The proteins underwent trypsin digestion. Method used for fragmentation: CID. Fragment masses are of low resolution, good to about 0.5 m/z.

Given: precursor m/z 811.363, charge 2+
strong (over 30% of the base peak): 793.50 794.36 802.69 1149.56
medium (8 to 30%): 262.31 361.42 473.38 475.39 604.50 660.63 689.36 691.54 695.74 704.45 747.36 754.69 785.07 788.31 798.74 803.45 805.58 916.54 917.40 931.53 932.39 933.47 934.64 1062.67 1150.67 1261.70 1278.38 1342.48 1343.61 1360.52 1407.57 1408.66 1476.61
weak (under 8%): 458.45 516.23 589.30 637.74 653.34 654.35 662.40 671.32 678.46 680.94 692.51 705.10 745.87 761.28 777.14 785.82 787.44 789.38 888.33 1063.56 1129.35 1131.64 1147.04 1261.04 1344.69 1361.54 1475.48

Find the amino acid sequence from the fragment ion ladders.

A neutral mass of 1620.711 Da follows from the precursor at m/z 811.363 with charge 2+.

Start at 19.018 (water plus a proton) and follow the y series from the C-terminus:
y2 262.31: +243.29 = a gap consistent with D + K/Q, or E + N, or G + W, or R + S
y3 361.42: +99.11 = V
y4 475.39: +113.97 = N
y5 604.50: +129.11 = E
y6 691.54: +87.04 = S
y7 805.58: +114.04 = N
y8 933.47: +127.89 = K/Q
y9 1062.67: +129.20 = E
y10 1149.56: +86.89 = S
y12 1407.57: +258.01 = maybe E + E
The whole peptide (MH+) lies 214.15 above the last y ion, matching a gap consistent with D + V, or L/I + T

b series, N-terminal end first, starting from the mass of a proton (1.007):
b ion 473.38: +472.37 = a gap (residues unknown)
b ion 689.36: +215.98 = a gap consistent with C + L/I, or D + T, or E + S
b ion 931.53: +242.17 = a gap consistent with E + L/I, or K/Q + N
b ion 1261.70: +330.17 = a gap (residues unknown)
b ion 1360.52: +98.82 = V
The gap from the last b ion to the whole peptide (MH+, less water) is 243.19, which corresponds to a gap consistent with D + K/Q, or E + N, or G + W, or R + S

Combined: [214.15][258.01]SE(K/Q)NSENV[243.29]. These steps give only the mass of each gap.

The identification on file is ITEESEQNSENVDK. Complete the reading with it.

214.15: IT, 214.132 by calculation
258.01: EE, 258.085 by calculation
243.29: DK, 243.122 by calculation
Its calculated mass is 1620.711 Da, and the precursor gives 1620.711.

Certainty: 0.99
Marked peaks:
262.31 y(2)
361.42 y(3)
473.38 b(4)
475.39 y(4)
604.50 y(5)
671.32 b(6)-18
689.36 b(6)
691.54 y(6)
692.51 y(6) 13C
704.45 y(12)(2+)
787.44 y(7)-18
802.69 parent-18(2+)
805.58 y(7)
916.54 y(8)-17
917.40 y(8)-17 13C
931.53 b(8)
932.39 b(8) 13C
933.47 y(8)
934.64 y(8) 13C
1062.67 y(9)
1063.56 y(9) 13C
1131.64 y(10)-18
1149.56 y(10)
1150.67 y(10) 13C
1261.70 b(11)
1343.61 b(12)-17
1344.69 b(12)-17 13C
1360.52 b(12)
1361.54 b(12) 13C
1407.57 y(12)
1408.66 y(12) 13C